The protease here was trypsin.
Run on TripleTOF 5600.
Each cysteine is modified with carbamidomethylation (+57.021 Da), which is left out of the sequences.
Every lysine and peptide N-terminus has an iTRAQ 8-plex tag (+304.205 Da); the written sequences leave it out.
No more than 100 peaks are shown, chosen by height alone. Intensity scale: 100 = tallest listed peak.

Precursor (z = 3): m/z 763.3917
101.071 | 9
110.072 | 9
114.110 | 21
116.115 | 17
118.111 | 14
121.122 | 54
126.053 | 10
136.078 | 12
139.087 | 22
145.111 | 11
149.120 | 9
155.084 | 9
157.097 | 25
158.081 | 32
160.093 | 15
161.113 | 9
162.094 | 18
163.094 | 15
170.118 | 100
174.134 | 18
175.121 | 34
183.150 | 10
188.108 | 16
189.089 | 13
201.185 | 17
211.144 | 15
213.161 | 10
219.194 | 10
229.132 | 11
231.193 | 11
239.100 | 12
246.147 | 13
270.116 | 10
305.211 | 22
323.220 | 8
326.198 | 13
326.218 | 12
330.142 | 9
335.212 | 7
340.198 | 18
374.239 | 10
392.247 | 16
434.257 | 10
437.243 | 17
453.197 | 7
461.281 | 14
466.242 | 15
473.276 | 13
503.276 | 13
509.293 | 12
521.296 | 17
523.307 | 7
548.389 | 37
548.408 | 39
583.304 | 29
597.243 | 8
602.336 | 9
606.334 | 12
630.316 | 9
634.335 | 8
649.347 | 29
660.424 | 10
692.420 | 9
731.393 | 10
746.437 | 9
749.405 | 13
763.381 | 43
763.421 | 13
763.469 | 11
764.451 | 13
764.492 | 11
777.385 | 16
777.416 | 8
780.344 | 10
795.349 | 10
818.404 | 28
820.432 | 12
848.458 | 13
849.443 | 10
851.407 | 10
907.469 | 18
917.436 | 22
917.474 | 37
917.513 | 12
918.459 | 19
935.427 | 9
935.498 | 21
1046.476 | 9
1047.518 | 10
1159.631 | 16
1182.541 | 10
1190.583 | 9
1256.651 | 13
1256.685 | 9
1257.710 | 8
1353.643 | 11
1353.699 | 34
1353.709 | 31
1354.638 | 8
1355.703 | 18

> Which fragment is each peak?
y(1) +R 175.121
y(4) +QVA 473.276
y(5) +E 602.336
y(7) +SE 818.404
y(8) +V 917.474
y(11) +PLE 1256.651
y(12) +P 1353.699
y(15) 2+ +QAS 820.432
b(1) +S 392.247
b(2) +E 521.296
b(3) +Q 649.347
b(4) +Q 777.416
b(5) +A 848.458
y(2)-NH3 229.132
b(2)-H2O 503.276
b(6)-NH3 918.459
internal-PPLE 437.243
immonium Q 101.071
tag reporter 114.110
tag reporter 116.115
tag reporter 118.111
tag reporter 121.122

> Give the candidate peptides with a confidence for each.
{"SEQQASPPLEVSEEQVAR": "99%"}

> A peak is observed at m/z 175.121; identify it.
The peak at m/z 175.121 is y(1): the last residue (R), charge 1+.

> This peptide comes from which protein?
UBA domain-containing protein (UBAC2, A0ABI7YZW3), residues 391 to 408.

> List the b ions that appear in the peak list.
b1, b2, b3, b4 and b5.

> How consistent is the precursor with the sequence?
Compared with the calculated m/z (763.3939), the error amounts to -2.9 ppm.